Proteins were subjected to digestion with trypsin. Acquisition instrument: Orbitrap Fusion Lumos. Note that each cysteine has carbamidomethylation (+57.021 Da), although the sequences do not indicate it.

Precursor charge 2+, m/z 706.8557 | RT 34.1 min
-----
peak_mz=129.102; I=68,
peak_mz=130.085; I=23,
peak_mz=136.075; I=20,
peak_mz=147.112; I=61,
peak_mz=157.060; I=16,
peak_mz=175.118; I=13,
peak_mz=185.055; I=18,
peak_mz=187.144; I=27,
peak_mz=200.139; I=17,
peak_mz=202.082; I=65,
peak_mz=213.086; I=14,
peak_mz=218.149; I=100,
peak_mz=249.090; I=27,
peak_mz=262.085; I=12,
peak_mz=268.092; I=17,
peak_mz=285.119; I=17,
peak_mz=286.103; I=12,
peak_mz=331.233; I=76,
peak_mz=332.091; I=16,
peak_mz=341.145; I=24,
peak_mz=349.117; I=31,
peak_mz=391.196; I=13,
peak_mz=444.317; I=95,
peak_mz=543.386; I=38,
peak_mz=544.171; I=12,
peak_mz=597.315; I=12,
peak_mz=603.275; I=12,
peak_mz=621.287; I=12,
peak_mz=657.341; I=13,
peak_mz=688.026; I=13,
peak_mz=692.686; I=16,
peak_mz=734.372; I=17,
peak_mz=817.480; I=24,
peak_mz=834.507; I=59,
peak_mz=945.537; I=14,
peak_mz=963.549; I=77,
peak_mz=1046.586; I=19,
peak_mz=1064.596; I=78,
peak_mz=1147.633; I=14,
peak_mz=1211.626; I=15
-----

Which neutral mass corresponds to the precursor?
Evaluating 2 × (m/z − 1.00728) gives 1411.697 Da.

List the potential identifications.
SNM(ox)TEQYVLLAK (99%)

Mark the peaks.
  147.112 y1
  218.149 y2
  331.233 y3
  444.317 y4
  543.386 y5
  834.507 y7
  963.549 y8
  1064.596 y9
  1211.626 y10
  202.082 b2
  349.117 b3
  129.102 y1-H2O
  130.085 y1-NH3
  200.139 y2-H2O
  817.480 y7-NH3
  945.537 y8-H2O
  1046.586 y9-H2O
  1147.633 y10-CH4SO
  597.315 y10-H2O^2
  185.055 b2-NH3
  285.119 b3-CH4SO
  332.091 b3-NH3
  249.090 internal M(ox)T
  262.085 internal NM(ox)
  391.196 internal QYV
  136.075 immonium Y

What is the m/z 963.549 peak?
What appears at m/z 963.549 is y8, namely the last 8 residues (EQYVLLAK), charge 1+.